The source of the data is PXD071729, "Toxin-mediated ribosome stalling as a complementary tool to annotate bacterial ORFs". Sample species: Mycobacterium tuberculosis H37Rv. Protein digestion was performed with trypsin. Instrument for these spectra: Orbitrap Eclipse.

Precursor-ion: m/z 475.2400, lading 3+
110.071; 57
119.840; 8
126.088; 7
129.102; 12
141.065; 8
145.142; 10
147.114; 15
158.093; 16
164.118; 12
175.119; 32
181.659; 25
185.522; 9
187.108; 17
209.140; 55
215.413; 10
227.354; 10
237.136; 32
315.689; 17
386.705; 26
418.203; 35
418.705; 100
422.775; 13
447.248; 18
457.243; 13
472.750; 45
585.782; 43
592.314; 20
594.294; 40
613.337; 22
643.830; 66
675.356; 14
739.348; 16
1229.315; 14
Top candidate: HVQDNAEEAVRR, 90%
Elemental formula: C57H94N22O21; Calculated monoisotopic mass: 1422.6964 Da; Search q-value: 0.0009; From protein: Probable 5-oxoprolinase OplA (5-oxo-L-prolinase) (Pyroglutamase) (5-OPASE) (oplA, P95223); Taxon: Mycobacterium tuberculosis; Residues whose order the peaks leave open: Q3-D4, N5-E7, E8-R11
Assignments: 110.071 = imm(H); 158.093 = y1-NH3; 175.119 = y1; 209.140 = a2; 237.136 = b2; 315.689 = y5^2+; 472.750 = y8^2+; 585.782 = y10-NH3^2+; 594.294 = y10^2+; 643.830 = y11^2+